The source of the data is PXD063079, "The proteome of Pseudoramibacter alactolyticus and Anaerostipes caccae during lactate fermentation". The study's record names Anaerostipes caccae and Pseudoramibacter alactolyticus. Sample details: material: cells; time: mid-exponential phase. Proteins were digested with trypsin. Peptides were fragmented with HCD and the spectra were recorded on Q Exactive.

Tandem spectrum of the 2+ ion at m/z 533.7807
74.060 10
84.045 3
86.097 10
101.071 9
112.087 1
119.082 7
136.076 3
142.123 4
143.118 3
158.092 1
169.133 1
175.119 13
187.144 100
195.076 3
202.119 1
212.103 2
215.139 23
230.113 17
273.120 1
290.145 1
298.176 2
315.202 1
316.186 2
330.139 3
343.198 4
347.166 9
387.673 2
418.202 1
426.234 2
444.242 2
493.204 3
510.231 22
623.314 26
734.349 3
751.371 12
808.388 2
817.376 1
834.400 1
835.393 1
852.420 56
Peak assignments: 175.119 [y(1)]; 290.145 [y(2)]; 347.166 [y(3)]; 510.231 [y(4)]; 623.314 [y(5)]; 751.371 [y(6)]; 852.420 [y(7)]; 215.139 [b(2)]; 316.186 [b(3)]; 444.242 [b(4)]; 158.092 [y(1)-NH3]; 273.120 [y(2)-NH3]; 330.139 [y(3)-NH3]; 493.204 [y(4)-NH3]; 734.349 [y(6)-NH3]; 835.393 [y(7)-NH3]; 418.202 [y(7)-NH3++]; 298.176 [b(3)-H2O]; 426.234 [b(4)-H2O]; 74.060 [a(1)]; 187.144 [a(2)]; 202.119 [int TQ-CO]; 212.103 [int TQ-H2O]; 230.113 [int TQ]; 343.198 [int ITQ]; 84.045 [Q-NH3 immonium]; 86.097 [L/I immonium]; 101.071 [Q immonium]; 112.087 [R-NH3 immonium]; 136.076 [Y immonium]
First choice: TITQLYGDR (very strong)
PTMs: none | Chemical formula: C46H75N13O16 | Calculated monoisotopic mass: 1065.5455 Da | Matched intensity: 93% | Bond coverage: 7 of 8 | Protein match: Pyruvate:ferredoxin oxidoreductase (nifJ, E6MEU9) | Taxon: Pseudoramibacter alactolyticus | Measured neutral mass: 1065.547 Da | Stretches of unproven order: T1-I2